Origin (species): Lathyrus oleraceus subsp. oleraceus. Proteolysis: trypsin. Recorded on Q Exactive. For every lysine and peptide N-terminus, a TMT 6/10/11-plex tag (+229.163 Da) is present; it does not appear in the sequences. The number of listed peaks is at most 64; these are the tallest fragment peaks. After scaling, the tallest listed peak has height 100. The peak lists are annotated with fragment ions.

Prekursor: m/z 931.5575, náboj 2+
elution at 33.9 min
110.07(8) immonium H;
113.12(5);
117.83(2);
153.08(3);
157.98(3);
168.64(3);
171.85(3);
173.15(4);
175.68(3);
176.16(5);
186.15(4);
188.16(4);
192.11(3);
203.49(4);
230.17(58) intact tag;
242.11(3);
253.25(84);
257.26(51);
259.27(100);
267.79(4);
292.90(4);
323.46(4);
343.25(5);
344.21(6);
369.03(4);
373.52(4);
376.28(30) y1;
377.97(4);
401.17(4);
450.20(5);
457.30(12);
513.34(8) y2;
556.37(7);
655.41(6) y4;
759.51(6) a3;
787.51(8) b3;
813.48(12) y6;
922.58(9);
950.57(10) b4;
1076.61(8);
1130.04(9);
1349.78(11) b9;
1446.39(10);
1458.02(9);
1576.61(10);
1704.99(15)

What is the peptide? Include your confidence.
1. AKEYVTGAAHK | 99%

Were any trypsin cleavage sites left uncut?
1; cleavage was missed after K2.

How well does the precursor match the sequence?
With a calculated m/z of 931.5588, the error comes to -1.4 ppm.

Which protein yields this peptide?
Uncharacterized protein (KIW84_040763, A0A9D5AKI1, Pisum sativum), residues 202 to 212.

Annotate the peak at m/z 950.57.
At m/z 950.57 the ion is b4, which denotes the first 4 residues (AKEY), charge 1+.